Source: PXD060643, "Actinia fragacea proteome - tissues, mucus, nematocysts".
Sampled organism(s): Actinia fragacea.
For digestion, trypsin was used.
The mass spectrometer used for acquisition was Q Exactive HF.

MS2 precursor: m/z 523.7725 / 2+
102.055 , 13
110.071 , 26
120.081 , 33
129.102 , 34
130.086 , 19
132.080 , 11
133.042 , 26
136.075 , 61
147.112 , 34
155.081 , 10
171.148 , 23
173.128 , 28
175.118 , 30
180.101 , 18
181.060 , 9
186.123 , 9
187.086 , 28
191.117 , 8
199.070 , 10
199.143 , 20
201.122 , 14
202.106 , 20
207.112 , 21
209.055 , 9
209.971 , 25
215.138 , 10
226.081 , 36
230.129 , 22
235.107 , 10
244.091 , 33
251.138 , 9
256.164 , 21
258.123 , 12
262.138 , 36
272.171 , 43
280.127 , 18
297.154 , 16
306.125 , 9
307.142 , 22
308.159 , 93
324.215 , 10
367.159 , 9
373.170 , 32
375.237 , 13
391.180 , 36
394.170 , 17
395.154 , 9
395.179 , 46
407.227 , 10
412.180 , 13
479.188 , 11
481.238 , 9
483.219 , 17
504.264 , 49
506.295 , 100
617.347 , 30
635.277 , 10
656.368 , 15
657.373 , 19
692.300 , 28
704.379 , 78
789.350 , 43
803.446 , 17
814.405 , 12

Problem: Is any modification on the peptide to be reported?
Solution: None.

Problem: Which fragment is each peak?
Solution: 147.11 [y(1) +K] | 262.14 [y(2) +D] | 391.18 [y(3) +E] | 504.26 [y(4) +I] | 617.35 [y(5) +L] | 704.38 [y(6) +S] | 803.45 [y(7) +V] | 244.09 [b(2) +EN] | 129.10 [y(1)-H2O] | 130.09 [y(1)-NH3] | 373.17 [y(3)-H2O] | 226.08 [b(2)-H2O] | 412.18 [b(4)-H2O] | 102.06 [a(1)]

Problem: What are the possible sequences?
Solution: ENVSLIEDK [very strong, 99%]

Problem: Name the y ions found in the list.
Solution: y1, y2, y3, y4, y5, y6 and y7.

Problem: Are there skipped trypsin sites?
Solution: Count: 0.